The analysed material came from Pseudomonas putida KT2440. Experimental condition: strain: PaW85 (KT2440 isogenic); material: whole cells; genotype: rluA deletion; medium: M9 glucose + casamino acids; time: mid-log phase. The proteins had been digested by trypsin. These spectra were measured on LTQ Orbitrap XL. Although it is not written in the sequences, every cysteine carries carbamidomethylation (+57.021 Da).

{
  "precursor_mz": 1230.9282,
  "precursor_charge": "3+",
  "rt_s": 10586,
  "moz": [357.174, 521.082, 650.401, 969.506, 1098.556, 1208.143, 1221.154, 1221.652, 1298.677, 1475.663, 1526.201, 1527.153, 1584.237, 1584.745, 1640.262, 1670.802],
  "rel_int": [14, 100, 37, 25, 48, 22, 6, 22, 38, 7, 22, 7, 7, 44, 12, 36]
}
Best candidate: AVLQDLTCDSDGKINQYVDEQSIETSMPVHAVK
Est. probability: 90%
Competing matches: none
Molecular formula: C156H252N42O57S2 | Calculated mass: 3689.7553 Da | Mass error: +2.0 ppm | Bond coverage: 8 of 32 | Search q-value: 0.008 | Protein match: Biosynthetic arginine decarboxylase (speA, Q88QC7) | Location: 501-533 | Organism: Pseudomonas putida | Neutral mass: 3689.763 Da
Marked peaks: 650.401 is y6, 969.506 is y9 +TSM, 1098.556 is y10 +E, 1298.677 is y12 +SI, 1670.802 is y15 +DEQ, 1475.663 is y26^2, 1526.201 is y27^2 +T, 1640.262 is y29^2 +DL, 357.174 is LQD internal